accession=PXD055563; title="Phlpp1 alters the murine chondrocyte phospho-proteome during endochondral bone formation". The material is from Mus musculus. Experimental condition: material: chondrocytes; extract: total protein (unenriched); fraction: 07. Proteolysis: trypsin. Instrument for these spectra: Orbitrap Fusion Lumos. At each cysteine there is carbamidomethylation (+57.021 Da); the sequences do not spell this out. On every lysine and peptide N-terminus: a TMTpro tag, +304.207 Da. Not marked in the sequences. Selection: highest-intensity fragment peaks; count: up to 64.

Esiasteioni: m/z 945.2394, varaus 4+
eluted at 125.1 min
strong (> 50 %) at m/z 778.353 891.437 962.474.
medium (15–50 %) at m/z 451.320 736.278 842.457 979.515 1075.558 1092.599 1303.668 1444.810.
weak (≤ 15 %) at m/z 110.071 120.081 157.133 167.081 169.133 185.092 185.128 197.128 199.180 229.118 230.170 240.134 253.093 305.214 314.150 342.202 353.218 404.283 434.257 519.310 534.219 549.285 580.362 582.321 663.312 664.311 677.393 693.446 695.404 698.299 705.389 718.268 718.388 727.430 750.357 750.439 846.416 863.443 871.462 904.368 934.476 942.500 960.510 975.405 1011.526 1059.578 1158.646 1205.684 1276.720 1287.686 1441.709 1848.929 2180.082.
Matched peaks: [(451.320, "y1 +K"), (580.362, "y2 +E"), (727.430, "y3 +F"), (842.457, "y4 +D"), (979.515, "y5 +H"), (1092.599, "y6 +I"), (1205.684, "y7 +I"), (1276.720, "y8 +A"), (1444.810, "y10 +PA"), (1848.929, "y14"), (2180.082, "y17 +PSF"), (434.257, "b1 +E"), (549.285, "b2 +D"), (664.311, "b3 +D"), (778.353, "b4 +N"), (891.437, "b5 +I"), (962.474, "b6 +A"), (1075.558, "b7 +I"), (1303.668, "b9 +ID"), (750.357, "a4"), (863.443, "a5"), (934.476, "a6"), (157.133, "int(IA-28)"), (167.081, "int(PS-18)"), (169.133, "int(VP-28)"), (185.092, "int(PS)"), (185.128, "int(IA)"), (197.128, "int(VP)"), (229.118, "int(ID)"), (240.134, "int(PAA)"), (253.093, "int(HD)"), (342.202, "int(IID)"), (353.218, "int(PAAI)"), (534.219, "int(PSFSD)"), (110.071, "immonium H"), (120.081, "immonium F"), (305.214, "tag ion")]
Peptide matches:
1) EDDNIAIIDVPVPSFSDSDPAAIIHDFEK (almost certain)
Mods: only the fixed ones; Precursor error: +0.1 ppm; Matched intensity: 78%; Source protein: Integral membrane protein 2A (Itm2a, Q61500); Location: 119-147; Organism: Mus musculus; Observed mass: 3776.928 Da